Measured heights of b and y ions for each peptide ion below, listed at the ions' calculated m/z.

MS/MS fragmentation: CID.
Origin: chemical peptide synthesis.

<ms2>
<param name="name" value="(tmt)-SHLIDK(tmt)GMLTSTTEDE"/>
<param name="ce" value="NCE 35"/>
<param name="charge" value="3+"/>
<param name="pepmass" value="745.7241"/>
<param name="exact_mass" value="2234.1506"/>
<mz_array>263.087 284.176 392.130 398.232 454.261 493.178 567.345 576.861 594.225 605.371 670.892 680.429 681.257 727.434 778.372 782.305 795.456 821.474 834.914 871.997 891.456 895.389 922.521 959.985 987.043 1044.556 1083.451</mz_array>
<intensity_array>5 3 3 3 8 4 8 15 8 11 45 15 15 100 41 7 10 23 1 14 4 4 8 3 44 14 1</intensity_array>
<label>"y(2)" "b(3)^2" "y(3)" "b(5)^2" "b(2)" "y(4)" "b(3)" "b(6)^2" "y(5)" "b(7)^2" "b(8)^2" "b(4)" "y(6)" "b(9)^2" "y(12)^2" "y(7)" "b(5)" "b(11)^2" "y(13)^2" "b(12)^2" "y(14)^2" "y(8)" "b(13)^2" "y(15)^2" "b(14)^2" "b(15)^2" "y(10)"</label>
</ms2>

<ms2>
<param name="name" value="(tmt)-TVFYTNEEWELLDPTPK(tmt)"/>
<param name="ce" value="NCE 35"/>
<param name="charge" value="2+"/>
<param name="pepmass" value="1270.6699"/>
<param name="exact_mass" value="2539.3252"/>
<mz_array>376.276 430.286 473.328 574.376 577.355 671.429 740.418 786.456 841.466 899.540 900.964 955.509 982.496 1012.624 1084.551 1105.565 1141.667 1213.594 1327.746 1399.673 1456.788 1528.716 1585.831 1641.800 1699.874 1754.884 1800.922 1869.911 1963.985 1966.964</mz_array>
<intensity_array>2 2 26 1 3 72 2 10 7 6 1 3 1 5 5 2 3 10 2 7 3 9 2 17 5 28 3 100 2 2</intensity_array>
<label>"y(1)" "b(2)" "y(2)" "y(3)" "b(3)" "y(4)" "b(4)" "y(5)" "b(5)" "y(6)" "y(13)^2" "b(6)" "y(14)^2" "y(7)" "b(7)" "y(16)^2" "y(8)" "b(8)" "y(9)" "b(9)" "y(10)" "b(10)" "y(11)" "b(11)" "y(12)" "b(12)" "y(13)" "b(13)" "y(14)" "b(14)"</label>
</ms2>

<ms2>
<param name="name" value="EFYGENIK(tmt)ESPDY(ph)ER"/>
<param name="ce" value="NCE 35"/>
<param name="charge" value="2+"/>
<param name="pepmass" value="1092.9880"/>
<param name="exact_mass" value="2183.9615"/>
<mz_array>488.176 497.203 547.191 605.819 626.246 662.218 666.805 670.340 713.856 723.347 740.289 759.271 762.383 780.369 819.896 844.890 846.303 853.373 873.401 941.411 954.933 975.346 1005.932 1028.467 1210.631 1332.603 1339.673 1426.705 1445.688 1523.758 1559.730 1638.785 1688.773 1745.794 1881.815 1908.858</mz_array>
<intensity_array>5 2 54 3 4 8 18 4 3 17 8 43 10 39 9 8 100 8 43 8 22 16 37 44 23 14 35 15 6 7 7 20 2 1 1 1</intensity_array>
<label>"y(7)^2" "b(4)" "y(3)" "b(8)^2" "b(5)" "y(4)" "y(8)^2" "b(9)^2" "b(10)^2" "y(9)^2" "b(6)" "y(5)" "b(11)^2" "y(10)^2" "b(12)^2" "y(11)^2" "y(6)" "b(7)" "y(12)^2" "b(13)^2" "y(13)^2" "y(7)" "b(14)^2" "y(14)^2" "b(8)" "y(8)" "b(9)" "b(10)" "y(9)" "b(11)" "y(10)" "b(12)" "y(11)" "y(12)" "b(13)" "y(13)"</label>
</ms2>

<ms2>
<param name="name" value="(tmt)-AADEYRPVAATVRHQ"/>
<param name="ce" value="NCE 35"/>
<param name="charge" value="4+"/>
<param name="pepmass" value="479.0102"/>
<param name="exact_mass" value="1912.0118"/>
<mz_array>147.076 270.156 284.135 301.207 320.680 356.198 372.244 391.717 433.242 440.236 441.251 468.243 487.271 489.778 516.769 538.278 539.305 543.969 566.303 567.828 589.655 601.822 616.314 637.341 640.353 649.360 687.864 711.390 737.399 782.427 806.913 815.449</mz_array>
<intensity_array>1 2 1 1 5 5 2 1 76 8 2 15 24 3 1 5 12 26 14 4 100 22 30 27 13 1 9 3 1 2 2 7</intensity_array>
<label>"y(1)" "y(4)^2" "y(2)" "b(1)" "y(5)^2" "y(6)^2" "b(2)" "y(7)^2" "y(11)^3" "y(3)" "y(8)^2" "b(6)^2" "b(3)" "y(9)^2" "b(7)^2" "y(14)^3" "y(4)" "b(13)^3" "b(8)^2" "y(10)^2" "b(14)^3" "b(9)^2" "b(4)" "b(10)^2" "y(5)" "y(11)^2" "b(11)^2" "y(6)" "b(12)^2" "y(7)" "y(14)^2" "b(13)^2"</label>
</ms2>

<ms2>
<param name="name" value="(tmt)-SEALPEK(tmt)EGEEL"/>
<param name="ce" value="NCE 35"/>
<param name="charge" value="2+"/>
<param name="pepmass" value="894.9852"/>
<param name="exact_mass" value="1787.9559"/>
<mz_array>317.202 446.245 517.282 580.306 607.363 630.366 671.885 700.395 727.419 764.917 829.438 856.461 933.509 1062.552 1159.604 1213.719 1272.688 1342.762 1343.726 1472.768</mz_array>
<intensity_array>4 23 41 2 12 51 31 9 1 49 52 15 21 2 100 1 13 1 15 5</intensity_array>
<label>"b(1)" "b(2)" "b(3)" "y(8)^2" "b(7)^2" "b(4)" "b(8)^2" "b(9)^2" "b(5)" "b(10)^2" "b(11)^2" "b(6)" "y(6)" "y(7)" "y(8)" "b(7)" "y(9)" "b(8)" "y(10)" "y(11)"</label>
</ms2>